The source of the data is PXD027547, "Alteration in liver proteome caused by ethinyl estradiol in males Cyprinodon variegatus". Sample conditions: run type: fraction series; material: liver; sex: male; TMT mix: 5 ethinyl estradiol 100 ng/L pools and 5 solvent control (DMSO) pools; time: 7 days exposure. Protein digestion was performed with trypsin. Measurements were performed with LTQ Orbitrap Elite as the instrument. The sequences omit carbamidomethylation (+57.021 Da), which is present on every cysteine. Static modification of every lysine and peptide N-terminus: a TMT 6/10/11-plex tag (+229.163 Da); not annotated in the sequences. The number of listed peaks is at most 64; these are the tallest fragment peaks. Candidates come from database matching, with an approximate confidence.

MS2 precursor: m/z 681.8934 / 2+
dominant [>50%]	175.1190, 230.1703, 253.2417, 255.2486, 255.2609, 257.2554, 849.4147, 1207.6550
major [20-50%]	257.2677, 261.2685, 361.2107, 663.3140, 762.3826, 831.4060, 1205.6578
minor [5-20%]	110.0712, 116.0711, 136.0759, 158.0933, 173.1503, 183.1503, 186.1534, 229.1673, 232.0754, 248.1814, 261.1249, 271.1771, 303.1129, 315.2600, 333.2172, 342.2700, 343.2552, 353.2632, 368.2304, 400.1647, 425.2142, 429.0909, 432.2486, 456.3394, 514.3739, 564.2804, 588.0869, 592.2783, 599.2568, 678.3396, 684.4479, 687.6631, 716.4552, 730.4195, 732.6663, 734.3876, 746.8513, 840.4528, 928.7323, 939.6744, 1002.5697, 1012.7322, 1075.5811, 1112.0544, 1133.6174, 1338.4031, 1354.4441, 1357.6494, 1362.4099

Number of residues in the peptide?
It has 10 residues.

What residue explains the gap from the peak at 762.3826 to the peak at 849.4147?
Observed difference: 87.0321. Matching residue: serine (S). Residue mass: 87.0320.

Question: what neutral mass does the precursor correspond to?
In daltons, 1361.772, from (m/z − 1.00728) × 2.

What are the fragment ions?
ion	m/z
y1	175.1190
y4	514.3739
y9	1002.5697
b1	361.2107
b2	432.2486
b3	592.2783
b4	663.3140
b5	762.3826
b6	849.4147
b8	1075.5811
y1-NH3	158.0933
y2-NH3	271.1771
b6-H2O	831.4060
a1	333.2172
a3	564.2804
a5	734.3876
int. ACA	303.1129
tag ion	230.1703

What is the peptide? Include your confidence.
MACAVSILLR (99%)